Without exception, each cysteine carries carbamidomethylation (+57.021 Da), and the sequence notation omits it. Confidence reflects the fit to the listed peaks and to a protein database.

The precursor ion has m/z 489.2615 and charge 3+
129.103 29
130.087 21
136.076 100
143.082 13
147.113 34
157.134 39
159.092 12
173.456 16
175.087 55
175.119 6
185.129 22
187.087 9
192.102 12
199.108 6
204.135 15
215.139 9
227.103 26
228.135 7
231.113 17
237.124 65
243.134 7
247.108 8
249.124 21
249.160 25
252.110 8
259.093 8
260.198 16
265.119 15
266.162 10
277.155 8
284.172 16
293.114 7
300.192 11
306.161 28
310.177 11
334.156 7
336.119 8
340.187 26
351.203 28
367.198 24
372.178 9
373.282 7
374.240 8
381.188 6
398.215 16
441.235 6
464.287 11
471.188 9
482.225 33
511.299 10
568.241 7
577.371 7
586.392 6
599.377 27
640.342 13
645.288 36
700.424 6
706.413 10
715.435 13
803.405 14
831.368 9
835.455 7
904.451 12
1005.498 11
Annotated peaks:
- y1-H2O, 129.10
- y1-NH3, 130.09
- imm Y, 136.08
- y1, 147.11
- a2, 157.13
- b2, 185.13
- y2-H2O, 266.16
- y2, 284.17
- y3-NH3, 381.19
- y3, 398.22
- y4, 511.30
- y5, 640.34
- y6, 803.41
- y7, 904.45
- y8, 1005.50
ID: LALYTTYEINHK
Chance of being right: 0.99
PTMs: none
Molecular formula: C68H104N16O20
Calculated mass: 1464.7613 Da
Precursor error: +0.9 ppm
Matched intensity: 32%
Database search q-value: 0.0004
From protein: MORN repeat protein (HMPREF0397_1393, D5RDV8)
Location: 169-180
Protein's organism: Fusobacterium nucleatum
Observed mass: 1464.763 Da
Order taken from the database: L1-A2, L3-Y4
Likely co-fragmented peptide: AAEEIIFGK (2+), giving b2 143.08, y2 204.14, y3 351.20, y4 464.29, y5 577.37, y6 706.41, y7 835.46

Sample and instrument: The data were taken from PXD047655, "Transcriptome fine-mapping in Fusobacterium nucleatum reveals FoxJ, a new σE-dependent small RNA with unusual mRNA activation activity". This one is from Fusobacterium nucleatum subsp. nucleatum ATCC 23726. Experimental condition: strain: ATCC 23726; material: cells; genome: NZ_CP028109.1. For digestion, trypsin was used. Recorded with HCD fragmentation (instrument: Orbitrap Fusion).